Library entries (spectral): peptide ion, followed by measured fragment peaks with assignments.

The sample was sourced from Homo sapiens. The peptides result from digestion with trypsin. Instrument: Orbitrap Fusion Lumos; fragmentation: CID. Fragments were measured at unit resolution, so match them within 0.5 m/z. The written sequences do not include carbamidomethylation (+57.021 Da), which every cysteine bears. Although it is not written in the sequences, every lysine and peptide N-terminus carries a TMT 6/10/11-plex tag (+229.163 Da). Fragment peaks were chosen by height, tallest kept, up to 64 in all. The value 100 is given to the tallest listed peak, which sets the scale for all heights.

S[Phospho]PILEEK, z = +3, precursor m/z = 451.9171
215.4:2
230.4:1
241.4:8
243.3:12
244.3:13
253.5:5
259.3:3
290.4:6
299.9:4
304.5:4
306.4:1
309.0:27
317.9:23 "y3^2"
318.7:2
347.0:3
356.5:2
360.9:26 "b4^2"
365.5:19 "y4-H2O^2"
372.4:6
373.7:2
374.4:80 "y4^2"
375.4:2
376.3:44 "y1"
377.5:4 "y1 isotope"
393.3:1
402.9:3
425.3:37 "b5^2"
434.3:2
437.8:1
440.1:2
441.0:1
443.0:4
487.5:3
489.9:18 "b6^2"
504.6:4
505.5:55 "y2"
606.3:3
607.4:100 "b3"
616.5:6 "y3-H2O"
634.4:26 "y3"
639.3:1
677.4:2
719.4:2
720.4:43 "b4"
721.5:4 "b4 isotope"
747.3:2
849.4:12 "b5"
Confidence in the match: probable, 90%

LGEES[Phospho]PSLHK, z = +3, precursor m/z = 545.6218
230.3:24
248.1:4
257.2:43 "y2^2"
313.8:17 "y3^2"
357.4:5 "y4^2"
362.2:4
376.3:88 "y1"
377.3:38
389.8:9
396.8:9 "y5-H2O^2"
398.8:17
405.8:100 "y5^2"
412.8:8 "b6-H3PO4^2 or y8^3"
431.3:4
432.3:8
440.3:8 "y6-H3PO4^2"
443.4:6
447.3:21
448.3:4
456.3:23 "b7-H3PO4^2"
458.3:7
473.4:4
474.5:6
475.5:4
480.3:6
487.8:5
489.5:11 "y6^2"
492.0:7
495.6:28
496.7:21
497.7:9
498.7:19
501.1:20
503.5:20
504.9:11
507.0:94
519.0:7
521.1:26
527.4:16
529.4:20 "b3"
531.3:4
533.6:12
536.6:20
539.5:7
553.3:5
558.3:4
567.3:26
581.3:25 "b9-H3PO4^2"
590.3:16
597.8:7 "y9-H3PO4^2"
626.4:7 "y3"
630.2:7
658.2:11 "b4"
681.2:9
690.1:38
691.5:4
713.3:7 "y4"
727.3:48 "b5-H3PO4"
739.0:4
825.3:5 "b5"
893.3:7
911.4:12 "b7-H3PO4"
991.5:4 "b7-H2O"
1024.6:24 "b8-H3PO4"
Confidence in the match: confident, 99%

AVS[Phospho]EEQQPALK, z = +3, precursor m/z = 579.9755
257.1:4
282.2:3
320.4:3
329.3:96 "y4^2"
364.3:9 "b5-H3PO4^2"
373.0:3
376.3:50 "y1"
377.2:3 "y1 isotope"
384.3:11
385.0:4
393.2:16 "y5^2"
400.4:3 "b2"
413.1:6
419.3:3
428.3:41 "b6-H3PO4^2"
433.5:3
437.0:4
448.6:6
457.2:6 "y6^2"
474.7:3
477.2:33 "b6^2"
478.2:3
482.3:6
483.5:14
485.7:8
489.3:30 "y2"
492.3:60 "b7-H3PO4^2"
504.3:4
505.2:3
513.6:3
521.9:6 "y7^2"
529.4:20
531.0:34
532.2:9
533.0:10
535.7:14
541.2:24 "b7^2"
555.3:13
556.5:3
557.6:3
558.8:5
560.3:14 "y3"
562.0:12
564.9:3
568.2:19
571.0:22
574.0:3
589.7:9 "b8^2"
598.3:4 "b4-H3PO4"
616.7:3
624.4:6
625.3:36 "b9^2"
632.9:9 "b10-H3PO4^2"
656.2:5
657.4:100 "y4"
658.5:10 "y4 isotope"
681.9:31 "b10^2"
696.2:3 "b4"
727.3:6 "b5-H3PO4"
785.4:5 "y5"
825.4:15 "b5"
953.2:14 "b6"
983.3:5
1081.5:53 "b7"
Confidence in the match: confident, 99%

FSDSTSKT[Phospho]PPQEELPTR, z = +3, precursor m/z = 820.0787
376.3:3
486.4:5 "y4"
534.0:6 "y9^2"
579.2:8 "b3"
580.2:2 "b3 isotope"
581.3:2
606.6:2
615.4:4
625.8:2
639.0:6
641.4:2
648.0:100 "b8-H3PO4^2"
652.3:3
678.4:2
696.8:3
716.4:3
722.3:2
732.4:2
744.6:3
745.4:3
747.4:3
749.3:4 "b5-H2O"
753.5:8
754.9:2
757.7:5
759.4:2
761.6:3
767.5:2 "b5"
769.1:4
771.4:18
772.9:6
774.2:3
775.7:6
777.5:18
781.5:2
792.4:74
793.6:34
795.8:14
797.2:81
798.3:2
800.7:8
802.5:7
803.9:4
805.5:2
807.0:2
808.1:16
809.2:4
811.1:9
859.5:2
891.7:7 "y14-H3PO4^2"
915.1:2
929.0:2
936.0:2
938.2:5 "b13-H3PO4^2"
940.4:4 "y14^2"
941.2:2
962.1:4
989.1:4
1066.5:37 "y9"
1067.6:16 "y9 isotope"
1068.8:3
1092.9:2
1102.0:7
1294.7:3 "b8-H3PO4"
Confidence in the match: probable, 85%
Other possibilities: FSDSTS[Phospho]KTPPQEELPTR | unlikely, 10%

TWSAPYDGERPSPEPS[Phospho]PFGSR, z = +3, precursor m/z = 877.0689
469.0:12
498.5:12
547.4:17
563.4:24 "y5"
564.3:6 "y5 isotope"
604.3:5 "b3"
648.3:7 "y12-H3PO4^2"
675.4:15 "b4"
697.0:19 "b10^2"
729.4:28 "y7-H3PO4"
730.4:8
732.5:10
741.6:91 "y14-H3PO4^2"
749.9:9
753.4:6
762.1:100 "y13^2"
768.2:6
777.5:13
788.7:6
790.6:22 "y14^2"
796.8:8
802.3:13
806.2:6
812.0:14
818.3:5
819.4:9
822.7:5
824.0:5
827.1:22 "y7"
828.3:68 "b13-H2O^2"
829.8:9
832.7:18
834.7:8
850.6:18
852.7:31
855.3:15
857.8:20
859.4:11
861.0:5
865.3:14
868.2:8
887.6:5
888.5:9
893.4:5
902.2:66 "b14^2"
929.2:10 "y16^2 or y17-H3PO4^2"
950.4:11 "b15^2"
985.3:63 "b16-H3PO4^2"
1008.1:8 "y19-H3PO4^2"
1050.5:48 "b7"
1051.7:21
1093.3:5
1094.2:9
1101.4:9
1124.5:18
1139.5:7 "y11-H3PO4"
1140.6:7 "y10"
1142.8:13
1151.9:5
1170.1:6
1179.5:6 "b20-H3PO4^2"
1187.8:24
1536.8:10
1537.8:6
Confidence in the match: confident, 98%